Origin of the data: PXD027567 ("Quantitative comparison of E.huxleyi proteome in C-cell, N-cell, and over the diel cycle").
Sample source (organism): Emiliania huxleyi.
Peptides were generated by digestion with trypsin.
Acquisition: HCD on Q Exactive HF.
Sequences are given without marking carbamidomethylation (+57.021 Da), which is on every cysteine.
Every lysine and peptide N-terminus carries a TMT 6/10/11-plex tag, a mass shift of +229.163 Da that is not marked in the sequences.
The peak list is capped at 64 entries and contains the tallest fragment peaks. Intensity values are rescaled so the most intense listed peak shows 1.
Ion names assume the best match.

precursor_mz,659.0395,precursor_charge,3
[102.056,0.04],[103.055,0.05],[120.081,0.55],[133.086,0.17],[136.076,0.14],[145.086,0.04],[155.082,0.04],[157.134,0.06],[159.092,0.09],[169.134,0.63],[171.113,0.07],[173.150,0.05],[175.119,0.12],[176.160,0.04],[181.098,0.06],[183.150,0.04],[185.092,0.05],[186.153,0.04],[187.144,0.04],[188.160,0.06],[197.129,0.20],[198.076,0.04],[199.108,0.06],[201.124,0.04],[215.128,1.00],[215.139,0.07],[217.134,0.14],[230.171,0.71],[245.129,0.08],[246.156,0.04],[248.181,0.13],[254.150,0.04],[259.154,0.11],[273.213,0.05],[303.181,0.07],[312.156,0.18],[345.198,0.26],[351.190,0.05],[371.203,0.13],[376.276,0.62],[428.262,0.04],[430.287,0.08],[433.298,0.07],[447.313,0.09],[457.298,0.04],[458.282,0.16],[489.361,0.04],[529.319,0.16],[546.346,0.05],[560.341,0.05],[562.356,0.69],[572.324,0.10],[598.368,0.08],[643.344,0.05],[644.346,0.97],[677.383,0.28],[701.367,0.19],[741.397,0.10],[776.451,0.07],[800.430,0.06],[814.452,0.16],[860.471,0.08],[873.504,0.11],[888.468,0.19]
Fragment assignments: 376.276: y1 | 562.356: y2 | 677.383: y3 | 776.451: y4 | 873.504: y5 | 345.198: b1 | 458.282: b2 | 529.319: b3 | 644.346: b4 | 741.397: b5 | 888.468: b6 | 430.287: a2 | 860.471: a6 | 169.134: internal PV-CO | 171.113: internal TP-CO | 181.098: internal TP-H2O | 187.144: internal LT-CO | 197.129: internal PV | 199.108: internal TP | 215.139: internal LT | 217.134: internal PF-CO | 245.129: internal PF | 312.156: internal PVD | 120.081: Imm-F | 159.092: Imm-W | 230.171: whole tag
Assignment: DIADPFLTPVDWK
P(correct): 99%
Modifications: only the fixed ones; Formula: C88[13C]8H145N17[15N]2O25; Calculated mass: 1974.0868 Da; Intensity explained: 65%; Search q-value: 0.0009; From protein: Bromo domain-containing protein (EMIHUDRAFT_441219, R1DHZ2); Measured neutral mass: 1974.097 Da; Residues whose order the peaks leave open: L7-T8